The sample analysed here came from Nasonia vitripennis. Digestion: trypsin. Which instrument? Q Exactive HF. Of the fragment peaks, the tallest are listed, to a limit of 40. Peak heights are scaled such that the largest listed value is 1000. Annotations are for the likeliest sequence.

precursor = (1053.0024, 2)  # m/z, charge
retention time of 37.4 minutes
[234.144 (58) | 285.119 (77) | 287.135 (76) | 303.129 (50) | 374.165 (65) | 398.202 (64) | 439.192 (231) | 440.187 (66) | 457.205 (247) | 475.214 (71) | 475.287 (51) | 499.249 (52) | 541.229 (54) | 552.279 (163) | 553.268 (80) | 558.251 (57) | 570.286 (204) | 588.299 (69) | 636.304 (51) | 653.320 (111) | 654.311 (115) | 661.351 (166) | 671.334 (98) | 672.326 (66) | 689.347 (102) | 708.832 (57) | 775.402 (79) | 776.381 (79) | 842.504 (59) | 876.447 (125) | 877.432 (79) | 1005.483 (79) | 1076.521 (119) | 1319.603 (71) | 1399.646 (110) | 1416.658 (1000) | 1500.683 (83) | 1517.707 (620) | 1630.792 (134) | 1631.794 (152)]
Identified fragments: 234.144 y2 +SK; 475.287 y4 +QL; 661.351 y6 +GE; 876.447 y8 +TN; 1005.483 y9 +E; 1076.521 y10 +A; 1319.603 y12 +NE; 1416.658 y13 +P; 708.832 y13²⁺; 1517.707 y14 +T; 1630.792 y15 +I; 287.135 b3 +ATN; 374.165 b4 +S; 475.214 b5 +T; 588.299 b6 +I; 689.347 b7 +T; 1500.683 y14-NH3; 457.205 b5-H2O; 570.286 b6-H2O; 671.334 b7-H2O; 285.119 internal-TNS-H2O; 303.129 internal-TNS; 541.229 internal-PNEAE; 1631.794 y15+i
Match: ATNSTITPNEAETNGEQLSK, 99%
Mods: none; Intensity explained: 72%; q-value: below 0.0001